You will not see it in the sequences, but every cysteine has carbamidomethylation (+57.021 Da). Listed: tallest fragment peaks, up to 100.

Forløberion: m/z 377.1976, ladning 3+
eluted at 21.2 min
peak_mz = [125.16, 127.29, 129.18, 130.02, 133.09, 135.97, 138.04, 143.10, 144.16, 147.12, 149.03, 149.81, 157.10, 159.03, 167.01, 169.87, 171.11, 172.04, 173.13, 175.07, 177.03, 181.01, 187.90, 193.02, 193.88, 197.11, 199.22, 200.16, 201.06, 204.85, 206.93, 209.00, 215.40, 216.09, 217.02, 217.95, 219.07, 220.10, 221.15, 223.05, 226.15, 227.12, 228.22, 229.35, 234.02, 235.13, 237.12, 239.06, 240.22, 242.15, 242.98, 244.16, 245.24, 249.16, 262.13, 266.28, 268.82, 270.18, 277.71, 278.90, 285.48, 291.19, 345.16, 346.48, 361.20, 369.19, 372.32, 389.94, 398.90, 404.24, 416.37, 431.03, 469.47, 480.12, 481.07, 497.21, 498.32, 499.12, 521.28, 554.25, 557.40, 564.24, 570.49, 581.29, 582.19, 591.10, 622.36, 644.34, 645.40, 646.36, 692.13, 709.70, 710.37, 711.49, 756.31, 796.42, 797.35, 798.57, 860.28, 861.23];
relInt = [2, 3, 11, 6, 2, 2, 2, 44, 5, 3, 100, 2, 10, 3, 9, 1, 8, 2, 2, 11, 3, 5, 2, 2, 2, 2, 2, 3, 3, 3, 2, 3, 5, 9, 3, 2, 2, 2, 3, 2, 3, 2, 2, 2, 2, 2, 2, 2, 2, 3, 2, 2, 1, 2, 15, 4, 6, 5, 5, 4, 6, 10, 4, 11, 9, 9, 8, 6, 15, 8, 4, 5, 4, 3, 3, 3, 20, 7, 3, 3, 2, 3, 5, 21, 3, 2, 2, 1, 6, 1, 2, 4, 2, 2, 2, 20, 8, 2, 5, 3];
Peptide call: VGISQM(ox)HVSR - confident
Calculated monoisotopic mass: 1128.5710 Da | Error: -0.0 ppm | From protein: RNA polymerase sigma-F factor (MSMEG_1804, A0QTD8) | Position in protein: 227-236 | Precursor neutral mass: 1128.571 Da | Residues whose order the peaks leave open: V1-G2, S4-Q5
Peak assignments:
y(1): 175.07
y(2): 262.13
y(3): 361.20
y(4): 498.32
y(5): 645.40
y(5)(3+): 216.09
b(2): 157.10
b(3): 270.18
a(2): 129.18
a(3): 242.15
y(4) 13C: 499.12
y(5) 13C: 646.36

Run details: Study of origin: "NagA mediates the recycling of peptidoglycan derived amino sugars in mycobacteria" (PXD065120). The sample was sourced from Mycolicibacterium smegmatis. Proteins were digested with trypsin. For these measurements the instrument was Orbitrap Fusion. MS2 resolution: low (0.5 m/z tolerance).